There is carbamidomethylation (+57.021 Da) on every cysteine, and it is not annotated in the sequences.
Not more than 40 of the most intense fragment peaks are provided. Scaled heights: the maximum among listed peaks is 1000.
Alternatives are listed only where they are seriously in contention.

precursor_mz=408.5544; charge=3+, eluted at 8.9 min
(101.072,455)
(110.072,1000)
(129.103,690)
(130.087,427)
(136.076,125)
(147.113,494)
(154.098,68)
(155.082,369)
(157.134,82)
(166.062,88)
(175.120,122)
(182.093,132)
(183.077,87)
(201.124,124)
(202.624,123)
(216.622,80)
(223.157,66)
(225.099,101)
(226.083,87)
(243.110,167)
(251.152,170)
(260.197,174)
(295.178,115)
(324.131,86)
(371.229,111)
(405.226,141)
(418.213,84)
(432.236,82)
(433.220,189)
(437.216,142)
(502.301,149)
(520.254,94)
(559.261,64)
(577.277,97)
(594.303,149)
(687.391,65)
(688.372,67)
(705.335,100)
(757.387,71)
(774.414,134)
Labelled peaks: y1 +K at 147.11, y2 +L at 260.20, y4 +NQ at 502.30, y7 +SGQ at 774.41, b6 at 594.30, y1-H2O at 129.10, y1-NH3 at 130.09, y3-NH3 at 371.23, y7-NH3 at 757.39, b2-H2O at 182.09, b2-NH3 at 183.08, b3-H2O at 295.18, b4-H2O at 432.24, b4-NH3 at 433.22, b4-H2O^2+ at 216.62, b5-NH3 at 520.25, b6-NH3 at 577.28, b7-NH3 at 705.34, a1 at 101.07, LH-CO internal at 223.16, HS internal at 225.10, QN internal at 243.11, LH internal at 251.15, imm(H) at 110.07
First choice: QALHSGQNQLK
Confidence: high
Modified residues: none; Chemical formula: C51H86N18O17; Calculated monoisotopic mass: 1222.6418 Da; Mass error: -0.4 ppm; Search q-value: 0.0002; Order not fixed by the main ion series: Q1-H4, S5-G6, N8-Q9

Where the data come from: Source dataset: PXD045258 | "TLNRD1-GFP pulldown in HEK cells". The biological material was derived from Homo sapiens. Recorded for this sample: strain: HEK293T; material: cell lysate; genotype: transient expression of GFP-TLNRD1; treatment: GFP-TLNRD1 bait; medium: DMEM with 10% fetal bovine serum; extract: GFP-Trap pulldown. Peptides were generated by digestion with trypsin. Spectra were acquired by HCD fragmentation; the instrument was Orbitrap Fusion Lumos.